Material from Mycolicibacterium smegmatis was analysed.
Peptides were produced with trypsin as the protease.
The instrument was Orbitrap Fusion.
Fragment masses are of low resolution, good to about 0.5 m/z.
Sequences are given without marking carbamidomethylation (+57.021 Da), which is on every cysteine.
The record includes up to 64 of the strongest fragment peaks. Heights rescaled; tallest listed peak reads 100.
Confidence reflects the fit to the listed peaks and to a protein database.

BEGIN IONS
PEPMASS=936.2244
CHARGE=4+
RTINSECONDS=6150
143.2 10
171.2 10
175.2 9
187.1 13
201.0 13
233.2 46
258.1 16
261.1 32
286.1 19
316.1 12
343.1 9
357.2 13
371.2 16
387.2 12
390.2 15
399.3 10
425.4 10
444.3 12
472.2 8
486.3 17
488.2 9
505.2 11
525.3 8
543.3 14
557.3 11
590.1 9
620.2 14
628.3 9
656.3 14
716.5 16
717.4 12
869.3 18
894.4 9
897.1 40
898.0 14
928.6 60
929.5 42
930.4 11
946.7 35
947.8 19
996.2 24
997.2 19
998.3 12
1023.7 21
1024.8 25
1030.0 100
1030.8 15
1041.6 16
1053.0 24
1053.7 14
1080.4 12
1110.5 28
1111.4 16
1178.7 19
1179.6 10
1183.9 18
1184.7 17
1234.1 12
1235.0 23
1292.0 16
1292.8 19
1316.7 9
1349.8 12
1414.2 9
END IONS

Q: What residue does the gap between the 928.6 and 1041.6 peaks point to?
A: The difference is 113.0, which corresponds to leucine or isoleucine (L/I), residue mass 113.1.

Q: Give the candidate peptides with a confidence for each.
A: VADAEGIPYEDDTFDLVVGHAVLHHIPDVELSLR
Assignment confidence: 99%

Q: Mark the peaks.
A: 1030.0 y27+++, 928.6 y8, 929.5 y8 13C, 897.1 y16++, 946.7 y17++, 1110.5 y20++, 1053.0 y19++, 996.2 y18++, 1023.7 y9-H2O, 286.1 b3, 1178.7 y10, 1183.9 y21++, 486.3 b5, 716.5 y6, 1041.6 y9, 1292.0 y23++, 543.3 b6, 656.3 b7, 357.2 b4, 1234.1 y22++, 171.2 b2, 1179.6 y10 13C, 143.2 a2, 175.2 y1, 488.2 y4, 525.3 b6-H2O

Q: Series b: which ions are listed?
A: b2, b3, b4, b5, b6 and b7.

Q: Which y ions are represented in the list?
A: y1, y4, y6, y8, y9, y10, y16, y17, y18, y19, y20, y21, y22, y23 and y27.